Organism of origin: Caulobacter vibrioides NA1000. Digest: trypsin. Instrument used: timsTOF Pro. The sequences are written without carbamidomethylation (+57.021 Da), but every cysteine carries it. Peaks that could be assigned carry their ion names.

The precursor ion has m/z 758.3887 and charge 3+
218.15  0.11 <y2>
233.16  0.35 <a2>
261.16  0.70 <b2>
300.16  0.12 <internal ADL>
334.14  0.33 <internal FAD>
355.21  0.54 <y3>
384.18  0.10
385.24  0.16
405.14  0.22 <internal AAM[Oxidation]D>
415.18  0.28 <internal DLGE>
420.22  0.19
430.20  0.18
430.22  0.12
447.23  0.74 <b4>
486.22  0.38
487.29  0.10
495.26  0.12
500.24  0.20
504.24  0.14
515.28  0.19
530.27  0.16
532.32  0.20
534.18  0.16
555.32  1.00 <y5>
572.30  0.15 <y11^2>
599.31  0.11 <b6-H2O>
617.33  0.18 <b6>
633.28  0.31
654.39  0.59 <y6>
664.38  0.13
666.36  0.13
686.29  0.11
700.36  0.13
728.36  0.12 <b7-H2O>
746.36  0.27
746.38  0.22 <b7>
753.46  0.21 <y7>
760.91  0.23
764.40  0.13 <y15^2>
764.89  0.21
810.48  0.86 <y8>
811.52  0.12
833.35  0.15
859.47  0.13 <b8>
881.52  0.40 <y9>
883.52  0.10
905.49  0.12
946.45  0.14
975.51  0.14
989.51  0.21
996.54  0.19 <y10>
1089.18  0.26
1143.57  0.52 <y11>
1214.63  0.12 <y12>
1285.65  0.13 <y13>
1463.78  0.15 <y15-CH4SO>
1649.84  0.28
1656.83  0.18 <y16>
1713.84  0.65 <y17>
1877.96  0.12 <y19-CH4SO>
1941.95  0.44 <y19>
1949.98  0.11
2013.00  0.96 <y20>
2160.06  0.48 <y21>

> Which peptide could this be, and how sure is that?
* IFADLGEIEAAM[Oxidation]DAGVVSLHAK, firm, 99%

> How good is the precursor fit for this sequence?
Computed m/z 758.3876, giving +1.5 ppm error.